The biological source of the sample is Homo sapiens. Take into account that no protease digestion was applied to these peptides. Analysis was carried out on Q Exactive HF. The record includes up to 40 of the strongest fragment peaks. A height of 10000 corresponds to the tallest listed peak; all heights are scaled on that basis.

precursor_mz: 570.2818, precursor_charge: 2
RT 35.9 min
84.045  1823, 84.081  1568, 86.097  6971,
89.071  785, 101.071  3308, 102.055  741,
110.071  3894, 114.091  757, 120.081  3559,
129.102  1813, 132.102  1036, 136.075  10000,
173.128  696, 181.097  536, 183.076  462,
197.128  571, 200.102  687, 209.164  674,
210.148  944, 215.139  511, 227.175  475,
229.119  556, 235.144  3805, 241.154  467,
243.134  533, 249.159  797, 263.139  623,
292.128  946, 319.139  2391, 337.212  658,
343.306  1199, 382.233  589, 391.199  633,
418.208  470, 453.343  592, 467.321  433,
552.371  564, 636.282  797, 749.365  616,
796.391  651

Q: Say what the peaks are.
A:
y2 319.139
y3 418.208
y5 636.282
y6 749.365
b2 263.139
b3 391.199
a2 235.144
int(YQ) 292.128
Imm-Q-NH3 84.045
Imm-L/I 86.097
Imm-Q 101.071
Imm-H 110.071
Imm-Y 136.075

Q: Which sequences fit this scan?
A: {"VYQIAM[Oxidation]VHY": 0.98}